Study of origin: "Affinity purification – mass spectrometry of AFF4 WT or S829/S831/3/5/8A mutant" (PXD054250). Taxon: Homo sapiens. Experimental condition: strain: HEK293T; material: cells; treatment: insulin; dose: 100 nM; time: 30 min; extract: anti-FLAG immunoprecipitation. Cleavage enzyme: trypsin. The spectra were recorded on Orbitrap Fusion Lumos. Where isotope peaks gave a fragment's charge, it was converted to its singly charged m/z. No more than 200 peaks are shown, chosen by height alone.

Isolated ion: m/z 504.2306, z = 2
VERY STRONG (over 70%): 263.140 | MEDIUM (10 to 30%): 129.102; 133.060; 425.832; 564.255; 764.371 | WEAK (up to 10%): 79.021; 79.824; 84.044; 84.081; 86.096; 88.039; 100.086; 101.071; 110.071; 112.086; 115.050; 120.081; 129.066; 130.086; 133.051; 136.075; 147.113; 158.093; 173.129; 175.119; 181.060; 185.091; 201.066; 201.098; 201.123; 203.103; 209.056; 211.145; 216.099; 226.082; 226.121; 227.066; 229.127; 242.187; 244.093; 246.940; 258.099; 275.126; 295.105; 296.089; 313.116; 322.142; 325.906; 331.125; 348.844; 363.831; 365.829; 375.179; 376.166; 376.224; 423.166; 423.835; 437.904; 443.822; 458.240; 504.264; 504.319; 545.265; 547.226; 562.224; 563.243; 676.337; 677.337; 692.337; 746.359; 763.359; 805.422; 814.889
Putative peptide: DQSLGNW[Dioxidation]R
How sure: 90%
Modifications: dioxidation on W7; Elemental formula: C41H62N14O16; Calculated monoisotopic mass: 1006.4468 Da; Matched intensity: 29%; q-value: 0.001; From protein: Lamin-B2 (LMNB2, Q03252); Position in protein: 495-502; Organism: Homo sapiens; Neutral mass: 1006.447 Da; Residues the ladder does not order: D1-Q2, G5-W7
Matched peaks: imm Q-NH3 = 84.04, imm L/I = 86.10, a1 = 88.04, imm Q = 101.07, imm R-NH3 = 112.09, y1-NH3 = 158.09, y1 = 175.12, a2 = 216.10, b2-H2O = 226.08, b2-NH3 = 227.07, b2 = 244.09, b3-H2O = 313.12, b3 = 331.13, y2-H2O = 375.18, y2-NH3 = 376.17, y4-NH3 = 547.23, y4 = 564.26, y5 = 677.34, y6-H2O = 746.36, y6 = 764.37